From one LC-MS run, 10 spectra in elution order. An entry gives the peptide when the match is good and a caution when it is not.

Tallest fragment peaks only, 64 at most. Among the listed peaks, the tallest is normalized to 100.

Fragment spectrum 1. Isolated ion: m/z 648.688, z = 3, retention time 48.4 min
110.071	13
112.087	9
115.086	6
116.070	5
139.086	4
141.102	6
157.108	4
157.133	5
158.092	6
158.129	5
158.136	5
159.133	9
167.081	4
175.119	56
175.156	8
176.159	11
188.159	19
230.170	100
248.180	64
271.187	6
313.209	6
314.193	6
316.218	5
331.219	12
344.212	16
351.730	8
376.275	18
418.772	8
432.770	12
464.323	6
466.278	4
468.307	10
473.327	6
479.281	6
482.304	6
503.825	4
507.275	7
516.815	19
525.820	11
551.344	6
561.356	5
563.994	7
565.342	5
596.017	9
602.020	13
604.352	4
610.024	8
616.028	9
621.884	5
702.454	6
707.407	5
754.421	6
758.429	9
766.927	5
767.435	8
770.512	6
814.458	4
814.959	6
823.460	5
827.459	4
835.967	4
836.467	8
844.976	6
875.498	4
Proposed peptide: (tmt)-NYK(tmt)VS(ph)PLASDRR
P(correct): 0.95
Next best: none
Calculated mass: 1943.0396 Da; Order taken from the database: P6-D10
What each peak is:
175.119  y(1)
331.219  y(2)
814.458  y(7)
344.212  b(1)
507.275  b(2)
432.770  b(3)^2+
482.304  b(4)^2+
157.108  y(1)-H2O
158.092  y(1)-NH3
313.209  y(2)-H2O
314.193  y(2)-NH3
516.815  b(5)-H3PO4^2+
565.342  b(6)-H3PO4^2+
621.884  b(7)-H3PO4^2+
758.429  b(10)-H3PO4^2+
316.218  a(1)
479.281  a(2)
616.028  prec-H3PO4^3+
112.087  immonium R-NH3
230.170  tag ion

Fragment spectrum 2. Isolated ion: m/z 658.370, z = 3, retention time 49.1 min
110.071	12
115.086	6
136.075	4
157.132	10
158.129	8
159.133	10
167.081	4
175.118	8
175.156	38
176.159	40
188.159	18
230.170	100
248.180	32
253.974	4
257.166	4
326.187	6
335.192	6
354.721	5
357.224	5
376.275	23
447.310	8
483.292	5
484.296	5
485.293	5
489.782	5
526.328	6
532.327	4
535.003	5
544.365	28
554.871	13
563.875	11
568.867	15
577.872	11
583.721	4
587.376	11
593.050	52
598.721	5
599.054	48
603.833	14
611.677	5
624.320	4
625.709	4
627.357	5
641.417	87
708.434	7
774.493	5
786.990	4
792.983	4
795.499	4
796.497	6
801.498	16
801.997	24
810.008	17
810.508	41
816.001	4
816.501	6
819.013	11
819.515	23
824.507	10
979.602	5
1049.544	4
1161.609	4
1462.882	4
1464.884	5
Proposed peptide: (tmt)-S(ph)ARLS(ph)AK(tmt)PPAK(tmt)
P(correct): 0.99
Next best: none
Calculated mass: 1972.0880 Da; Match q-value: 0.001; Order taken from the database: S1-K7
What each peak is:
376.275  y(1)
447.310  y(2)
544.365  y(3)
641.417  y(4)
526.328  b(3)-H3PO4
625.709  prec-H3PO4^3+
230.170  tag ion

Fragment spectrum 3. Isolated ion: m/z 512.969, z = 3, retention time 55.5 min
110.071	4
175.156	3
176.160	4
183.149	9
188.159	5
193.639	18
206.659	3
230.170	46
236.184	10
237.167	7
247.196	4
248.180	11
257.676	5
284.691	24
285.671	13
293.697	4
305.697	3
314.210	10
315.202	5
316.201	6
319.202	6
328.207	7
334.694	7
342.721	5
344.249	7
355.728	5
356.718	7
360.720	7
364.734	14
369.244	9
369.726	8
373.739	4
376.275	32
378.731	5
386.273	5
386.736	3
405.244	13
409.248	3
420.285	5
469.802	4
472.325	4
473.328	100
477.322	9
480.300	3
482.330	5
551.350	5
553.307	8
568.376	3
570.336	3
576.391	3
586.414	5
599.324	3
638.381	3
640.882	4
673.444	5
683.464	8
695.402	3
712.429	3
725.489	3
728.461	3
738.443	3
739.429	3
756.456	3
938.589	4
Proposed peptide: (tmt)-RLS(ph)STPLPK(tmt)
P(correct): 0.80
Next best: (tmt)-RLSS(ph)TPLPK(tmt) [0.15]
The doubt is over which residue is modified.
What each peak is for the first candidate:
376.275  y(1)
473.328  y(2)
237.167  y(2)^2+
586.414  y(3)
683.464  y(4)
386.273  b(1)
193.639  b(1)^2+
482.330  b(2)-NH3
568.376  b(3)-H3PO4
284.691  b(3)-H3PO4^2+
328.207  b(4)-H3PO4^2+
756.456  b(5)-H3PO4
378.731  b(5)-H3PO4^2+
230.170  tag ion

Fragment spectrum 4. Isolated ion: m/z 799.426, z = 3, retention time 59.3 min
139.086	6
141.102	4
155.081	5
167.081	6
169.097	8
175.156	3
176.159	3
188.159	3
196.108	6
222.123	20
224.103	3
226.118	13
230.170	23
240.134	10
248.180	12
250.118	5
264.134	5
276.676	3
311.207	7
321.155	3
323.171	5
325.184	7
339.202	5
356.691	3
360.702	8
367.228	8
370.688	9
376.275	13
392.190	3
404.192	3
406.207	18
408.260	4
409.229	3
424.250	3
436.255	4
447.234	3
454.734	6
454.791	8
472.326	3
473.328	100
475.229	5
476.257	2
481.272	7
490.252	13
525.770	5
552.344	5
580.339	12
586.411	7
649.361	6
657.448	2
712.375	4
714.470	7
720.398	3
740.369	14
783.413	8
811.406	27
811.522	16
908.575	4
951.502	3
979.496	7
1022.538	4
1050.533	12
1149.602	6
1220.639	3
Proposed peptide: (tmt)-HGGVC(cam)APAAVATS(ph)PPGAIPK(tmt)
P(correct): 0.80
Next best: (tmt)-HGGVC(cam)APAAVAT(ph)SPPGAIPK(tmt) [0.20]
The doubt is over which residue is modified.
What each peak is for the first candidate:
376.275  y(1)
473.328  y(2)
586.411  y(3)
657.448  y(4)
714.470  y(5)
811.522  y(6)
908.575  y(7)
454.791  y(7)^2+
367.228  b(1)
424.250  b(2)
481.272  b(3)
580.339  b(4)
740.369  b(5)
370.688  b(5)^2+
811.406  b(6)
406.207  b(6)^2+
454.734  b(7)^2+
979.496  b(8)
490.252  b(8)^2+
1050.533  b(9)
525.770  b(9)^2+
1149.602  b(10)
1220.639  b(11)
552.344  a(4)
712.375  a(5)
783.413  a(6)
951.502  a(8)
1022.538  a(9)
141.102  int(AP-CO)
155.081  int(PG)
169.097  int(AP)
226.118  int(PGA)
240.134  int(APA)
323.171  int(PPGA)
339.202  int(PAAV)
436.255  int(PPGAI)
230.170  tag ion

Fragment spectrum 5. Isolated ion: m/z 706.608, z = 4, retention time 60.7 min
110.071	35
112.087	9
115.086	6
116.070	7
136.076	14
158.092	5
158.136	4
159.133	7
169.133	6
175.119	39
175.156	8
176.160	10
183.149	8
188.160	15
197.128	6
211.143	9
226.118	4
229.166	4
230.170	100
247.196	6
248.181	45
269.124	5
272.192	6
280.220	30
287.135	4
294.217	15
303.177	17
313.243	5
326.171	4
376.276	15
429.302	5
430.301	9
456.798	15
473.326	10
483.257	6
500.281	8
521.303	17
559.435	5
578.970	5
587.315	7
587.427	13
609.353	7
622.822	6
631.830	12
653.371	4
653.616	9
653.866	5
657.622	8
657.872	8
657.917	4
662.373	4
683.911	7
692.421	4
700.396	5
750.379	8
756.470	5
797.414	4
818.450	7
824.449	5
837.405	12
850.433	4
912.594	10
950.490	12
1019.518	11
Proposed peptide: (tmt)-K(tmt)PIDSLRDS(ph)RS(ph)LSYSPVER
P(correct): 0.45
Next best: (tmt)-K(tmt)PIDS(ph)LRDSRS(ph)LSYSPVER [0.40]; (tmt)-K(tmt)PIDS(ph)LRDS(ph)RSLSYSPVER [0.10]
The doubt is over which residue is modified.
What each peak is for the first candidate:
175.119  y(1)
500.281  y(4)
587.315  y(5)
750.379  y(6)
837.405  y(7)
950.490  y(8)
587.427  b(1)
294.217  b(1)^2+
912.594  b(4)
456.798  b(4)^2+
692.421  b(8)^2+
158.092  y(1)-NH3
287.135  y(2)-NH3
483.257  y(4)-NH3
1019.518  y(9)-H3PO4
683.911  b(8)-NH3^2+
559.435  a(1)
326.171  int(PID)
112.087  immonium R-NH3
136.076  immonium Y
230.170  tag ion

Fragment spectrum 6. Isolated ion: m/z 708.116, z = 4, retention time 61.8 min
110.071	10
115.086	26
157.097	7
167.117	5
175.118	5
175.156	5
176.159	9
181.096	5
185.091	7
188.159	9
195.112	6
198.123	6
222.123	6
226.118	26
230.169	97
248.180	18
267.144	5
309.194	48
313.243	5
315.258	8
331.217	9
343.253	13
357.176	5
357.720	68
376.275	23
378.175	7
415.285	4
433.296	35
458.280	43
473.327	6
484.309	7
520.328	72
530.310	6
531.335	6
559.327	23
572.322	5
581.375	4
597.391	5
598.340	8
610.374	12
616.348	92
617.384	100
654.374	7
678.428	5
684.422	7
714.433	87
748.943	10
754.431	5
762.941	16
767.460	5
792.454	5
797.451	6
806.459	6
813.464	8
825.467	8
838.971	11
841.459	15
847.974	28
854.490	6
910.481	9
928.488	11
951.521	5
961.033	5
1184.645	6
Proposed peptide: (tmt)-LDTGPQSLS(ph)GK(tmt)ST(ph)PQPPSGK(tmt)
P(correct): 0.75
Next best: (tmt)-LDTGPQSLS(ph)GK(tmt)S(ph)TPQPPSGK(tmt) [0.10]; (tmt)-LDTGPQSLSGK(tmt)S(ph)T(ph)PQPPSGK(tmt) [0.10]; (tmt)-LDTGPQS(ph)LSGK(tmt)ST(ph)PQPPSGK(tmt) [0.05]
The doubt is over which residue is modified.
What each peak is for the first candidate:
376.275  y(1)
433.296  y(2)
520.328  y(3)
617.384  y(4)
309.194  y(4)^2+
714.433  y(5)
357.720  y(5)^2+
343.253  b(1)
458.280  b(2)
559.327  b(3)
616.348  b(4)
841.459  b(6)
928.488  b(7)
415.285  y(2)-H2O
825.467  y(6)-NH3
598.340  b(4)-H2O
910.481  b(7)-H2O
762.941  b(11)-H3PO4^2+
806.459  b(12)-H3PO4^2+
315.258  a(1)
531.335  a(3)
813.464  a(6)
157.097  int(PS-CO)
167.117  int(PP-CO)
185.091  int(PS)
195.112  int(PP)
198.123  int(PQ-CO)
226.118  int(PQ)
230.169  tag ion

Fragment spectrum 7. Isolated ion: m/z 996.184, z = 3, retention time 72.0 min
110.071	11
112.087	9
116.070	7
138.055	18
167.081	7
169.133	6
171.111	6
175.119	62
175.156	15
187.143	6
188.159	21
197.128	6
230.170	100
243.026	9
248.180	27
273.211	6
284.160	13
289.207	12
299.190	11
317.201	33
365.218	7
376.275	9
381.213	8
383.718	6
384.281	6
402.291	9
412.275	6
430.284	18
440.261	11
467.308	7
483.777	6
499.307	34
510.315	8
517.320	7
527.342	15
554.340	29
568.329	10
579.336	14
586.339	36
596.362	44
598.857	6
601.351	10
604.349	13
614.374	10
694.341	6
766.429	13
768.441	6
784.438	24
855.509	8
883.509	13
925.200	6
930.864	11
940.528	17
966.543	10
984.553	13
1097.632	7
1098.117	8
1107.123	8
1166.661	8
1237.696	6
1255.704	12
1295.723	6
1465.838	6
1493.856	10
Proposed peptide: (tmt)-SLSSPT(ph)VTLSAPLEGAK(tmt)DS(ph)PVRR
P(correct): 0.35
Next best: (tmt)-SLSSPTVT(ph)LSAPLEGAK(tmt)DS(ph)PVRR [0.30]; (tmt)-SLSSPTVTLS(ph)APLEGAK(tmt)DS(ph)PVRR [0.30]
The doubt is over which residue is modified.
What each peak is for the first candidate:
175.119  y(1)
527.342  y(4)
694.341  y(5)
317.201  b(1)
430.284  b(2)
517.320  b(3)
604.349  b(4)
510.315  y(4)-NH3
596.362  y(5)-H3PO4
598.857  y(9)-H3PO4^2+
768.441  y(12)-H3PO4^2+
412.275  b(2)-H2O
499.307  b(3)-H2O
586.339  b(4)-H2O
784.438  b(6)-H3PO4
883.509  b(7)-H3PO4
984.553  b(8)-H3PO4
1097.632  b(9)-H3PO4
1255.704  b(11)-H3PO4
1465.838  b(13)-H3PO4
1098.117  b(18)-H3PO4^2+
289.207  a(1)
402.291  a(2)
169.133  int(PV-CO)
197.128  int(PV)
601.351  int(GAK(tmt)D)
112.087  immonium R-NH3
230.170  tag ion

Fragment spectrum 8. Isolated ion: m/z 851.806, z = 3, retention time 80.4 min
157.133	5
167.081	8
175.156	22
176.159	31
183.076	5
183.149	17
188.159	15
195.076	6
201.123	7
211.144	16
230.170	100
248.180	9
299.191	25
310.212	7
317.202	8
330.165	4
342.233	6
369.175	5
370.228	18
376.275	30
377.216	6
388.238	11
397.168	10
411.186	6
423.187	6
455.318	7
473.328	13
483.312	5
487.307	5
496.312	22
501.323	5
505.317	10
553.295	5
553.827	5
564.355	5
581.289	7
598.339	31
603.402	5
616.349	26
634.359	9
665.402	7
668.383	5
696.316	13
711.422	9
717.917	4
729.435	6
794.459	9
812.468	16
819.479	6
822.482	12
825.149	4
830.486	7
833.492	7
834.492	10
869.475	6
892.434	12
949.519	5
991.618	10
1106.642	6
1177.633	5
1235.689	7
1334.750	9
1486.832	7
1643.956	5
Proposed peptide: (tmt)-S(ph)AIDLTPIVVEDK(tmt)EEK(tmt)
P(correct): 0.98
Next best: none
Calculated mass: 2552.3959 Da; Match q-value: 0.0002; Order taken from the database: A2-I3, L5-T6, P7-V9
What each peak is:
376.275  y(1)
505.317  y(2)
634.359  y(3)
991.618  y(4)
496.312  y(4)^2+
1106.642  y(5)
553.827  y(5)^2+
1235.689  y(6)
1334.750  y(7)
1643.956  y(10)
822.482  y(10)^2+
397.168  b(1)
581.289  b(3)
696.316  b(4)
487.307  y(2)-H2O
616.349  y(3)-H2O
370.228  b(2)-H3PO4
483.312  b(3)-H3PO4
598.339  b(4)-H3PO4
711.422  b(5)-H3PO4
812.468  b(6)-H3PO4
892.434  b(6)-H2O
369.175  a(1)
553.295  a(3)
310.212  int(PIV)
330.165  int(DLT)
230.170  tag ion

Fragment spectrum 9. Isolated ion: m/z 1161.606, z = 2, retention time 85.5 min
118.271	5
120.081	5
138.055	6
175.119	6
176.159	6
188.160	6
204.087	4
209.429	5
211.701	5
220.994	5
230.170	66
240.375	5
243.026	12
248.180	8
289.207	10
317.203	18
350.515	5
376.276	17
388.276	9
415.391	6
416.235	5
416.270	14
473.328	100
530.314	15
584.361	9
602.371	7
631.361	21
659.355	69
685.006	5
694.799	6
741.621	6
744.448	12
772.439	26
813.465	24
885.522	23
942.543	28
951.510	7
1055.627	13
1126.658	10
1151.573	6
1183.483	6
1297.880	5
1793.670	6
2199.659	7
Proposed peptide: (tmt)-SVNEILGLAESS(ph)PNEPK(tmt)
P(correct): 0.75
Next best: (tmt)-SVNEILGLAES(ph)SPNEPK(tmt) [0.25]
The doubt is over which residue is modified.
What each peak is for the first candidate:
376.276  y(1)
473.328  y(2)
602.371  y(3)
813.465  y(5)
317.203  b(1)
416.270  b(2)
530.314  b(3)
659.355  b(4)
772.439  b(5)
885.522  b(6)
942.543  b(7)
1055.627  b(8)
1126.658  b(9)
584.361  y(3)-H2O
289.207  a(1)
388.276  a(2)
631.361  a(4)
744.448  a(5)
230.170  tag ion

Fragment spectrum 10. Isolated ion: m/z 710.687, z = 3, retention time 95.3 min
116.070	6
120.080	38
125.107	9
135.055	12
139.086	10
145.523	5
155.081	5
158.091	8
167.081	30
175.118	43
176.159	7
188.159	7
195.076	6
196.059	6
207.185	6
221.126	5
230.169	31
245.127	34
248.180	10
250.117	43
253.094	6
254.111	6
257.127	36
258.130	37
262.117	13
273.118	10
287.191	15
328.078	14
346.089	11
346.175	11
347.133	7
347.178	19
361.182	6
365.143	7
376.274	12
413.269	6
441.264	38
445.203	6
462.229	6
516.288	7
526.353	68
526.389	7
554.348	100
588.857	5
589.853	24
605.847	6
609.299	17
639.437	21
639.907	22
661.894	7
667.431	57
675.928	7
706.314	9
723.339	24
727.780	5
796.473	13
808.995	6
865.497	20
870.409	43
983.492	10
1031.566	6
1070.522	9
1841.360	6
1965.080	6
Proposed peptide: (tmt)-GPGLLES(ph)PSIFNFTADR
P(correct): 0.98
Next best: none
Calculated mass: 2129.0397 Da; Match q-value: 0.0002; Order taken from the database: P2-G3, S7-P8, A15-D16
What each peak is:
175.118  y(1)
361.182  y(3)
462.229  y(4)
609.299  y(5)
723.339  y(6)
870.409  y(7)
983.492  y(8)
1070.522  y(9)
287.191  b(1)
441.264  b(3)
554.348  b(4)
667.431  b(5)
796.473  b(6)
158.091  y(1)-NH3
273.118  y(2)-NH3
445.203  y(4)-NH3
706.314  y(6)-NH3
865.497  b(7)-H3PO4
413.269  a(3)
526.353  a(4)
639.437  a(5)
155.081  int(PG)
262.117  int(FN)
120.080  immonium F
230.169  tag ion

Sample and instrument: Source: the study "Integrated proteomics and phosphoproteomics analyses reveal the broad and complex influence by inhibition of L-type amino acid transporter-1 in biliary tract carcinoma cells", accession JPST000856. Taxonomy: Homo sapiens. Conditions of this sample: strain: KKU-213; material: biliary tract cancer cells; extract: IMAC phosphopeptide enrichment. Proteins were cut into peptides with trypsin. Data acquired on Q Exactive.